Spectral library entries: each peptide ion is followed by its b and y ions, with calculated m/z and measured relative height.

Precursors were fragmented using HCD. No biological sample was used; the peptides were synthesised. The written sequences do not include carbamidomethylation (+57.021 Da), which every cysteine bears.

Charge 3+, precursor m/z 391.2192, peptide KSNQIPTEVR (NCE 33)
- 175.119(0.36) "y1"
- 216.134(0.02) "b2"
- 274.187(0.36) "y2"
- 301.169(0.19) "y5²⁺"
- 330.177(0.06) "b3"
- 385.214(0.04) "b7²⁺"
- 403.230(0.11) "y3"
- 458.236(0.20) "b4"
- 499.269(0.02) "b9²⁺"
- 504.278(0.25) "y4"
- 571.320(0.09) "b5"
- 601.330(1.00) "y5"

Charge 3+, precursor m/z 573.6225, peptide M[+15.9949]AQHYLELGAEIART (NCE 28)
- 120.066(0.03) "y1"
- 219.080(0.02) "b2"
- 230.648(0.02) "y4²⁺"
- 242.602(0.01) "b4²⁺"
- 276.167(0.09) "y2"
- 295.169(0.02) "y5²⁺"
- 324.134(0.05) "b5²⁺"
- 330.687(0.05) "y6²⁺"
- 347.138(0.01) "b3"
- 347.204(0.38) "y3"
- 359.198(0.03) "y7²⁺"
- 380.676(0.10) "b6²⁺"
- 415.740(0.12) "y8²⁺"
- 445.197(0.46) "b7²⁺"
- 460.288(0.58) "y4"
- 480.261(0.01) "y9²⁺"
- 484.197(0.05) "b4"
- 501.739(0.16) "b8²⁺"
- 530.250(0.33) "b9²⁺"
- 565.769(0.08) "b10²⁺"
- 589.330(0.59) "y5"
- 630.290(0.04) "b11²⁺"
- 647.261(0.12) "b5"
- 660.367(0.32) "y6"
- 686.865(0.01) "y12²⁺"
- 717.389(1.00) "y7"
- 760.345(0.19) "b6"
- 786.412(0.01) "y14²⁺"
- 800.401(0.04) "b14²⁺"
- 830.473(0.17) "y8"
- 889.387(0.72) "b7"
- 959.516(0.06) "y9"
- 1002.471(0.12) "b8"
- 1059.493(0.09) "b9"
- 1072.600(0.01) "y10"
- 1130.530(0.04) "b10"
- 1259.573(0.03) "b11"

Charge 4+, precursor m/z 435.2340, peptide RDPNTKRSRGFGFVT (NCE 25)
- 120.066(0.21) "y1"
- 219.134(0.01) "y2"
- 272.135(0.03) "b2"
- 419.235(0.01) "y11³⁺"
- 434.741(0.01) "b7²⁺"
- 458.245(0.02) "b12³⁺"
- 489.600(0.01) "y13³⁺"
- 507.267(0.57) "b13³⁺"
- 540.290(1.00) "b14³⁺"
- 760.397(0.01) "b13²⁺"